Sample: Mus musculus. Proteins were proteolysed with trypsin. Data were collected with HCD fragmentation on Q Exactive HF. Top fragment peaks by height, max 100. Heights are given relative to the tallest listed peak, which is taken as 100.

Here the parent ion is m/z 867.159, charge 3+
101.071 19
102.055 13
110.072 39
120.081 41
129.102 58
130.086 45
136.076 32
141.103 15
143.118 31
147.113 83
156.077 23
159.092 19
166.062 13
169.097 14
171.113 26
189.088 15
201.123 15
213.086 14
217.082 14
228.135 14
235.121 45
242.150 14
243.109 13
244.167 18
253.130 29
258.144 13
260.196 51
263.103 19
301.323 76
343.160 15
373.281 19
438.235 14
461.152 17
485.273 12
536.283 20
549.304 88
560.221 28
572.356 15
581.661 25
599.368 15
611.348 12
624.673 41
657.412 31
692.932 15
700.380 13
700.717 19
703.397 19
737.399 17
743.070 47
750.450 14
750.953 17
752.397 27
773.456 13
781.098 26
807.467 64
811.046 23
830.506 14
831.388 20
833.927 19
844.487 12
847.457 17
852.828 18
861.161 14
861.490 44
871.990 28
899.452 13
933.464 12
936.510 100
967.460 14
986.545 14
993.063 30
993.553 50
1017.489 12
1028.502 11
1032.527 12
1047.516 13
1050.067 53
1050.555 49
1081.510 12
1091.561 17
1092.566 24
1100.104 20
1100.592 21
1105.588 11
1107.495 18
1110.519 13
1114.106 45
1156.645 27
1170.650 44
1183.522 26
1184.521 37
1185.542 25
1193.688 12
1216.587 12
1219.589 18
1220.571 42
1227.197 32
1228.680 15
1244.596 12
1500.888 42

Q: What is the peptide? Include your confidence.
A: GRVTPRHILLAVANDEELNQLLK 0.99

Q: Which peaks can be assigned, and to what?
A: imm(Q) at 101.07, imm(E) at 102.06, imm(H) at 110.07, y1-H2O at 129.10, y1-NH3 at 130.09, y1 at 147.11, AVA internal at 242.15, y2 at 260.20, y3 at 373.28, y8-NH3^2+ at 485.27, b10^2+ at 572.36, b11-NH3^2+ at 599.37, b12^2+ at 657.41, b13^2+ at 692.93, b15^2+ at 807.47, prec-H2O^3+ at 861.16, prec-NH3^3+ at 861.49, b16^2+ at 871.99, b17^2+ at 936.51, y8 at 986.55, b18^2+ at 993.06, b19^2+ at 1050.07, b20-NH3^2+ at 1105.59, b20^2+ at 1114.11, b21^2+ at 1170.65, y21^2+ at 1193.69, b22^2+ at 1227.20

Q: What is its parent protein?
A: Core histone macro-H2A.1 (Macroh2a1, Q9QZQ8), residues 74 to 96.

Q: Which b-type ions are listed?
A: b10, b12, b13, b15, b16, b17, b18, b19, b20, b21 and b22.

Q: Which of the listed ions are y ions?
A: y1, y2, y3, y8 and y21.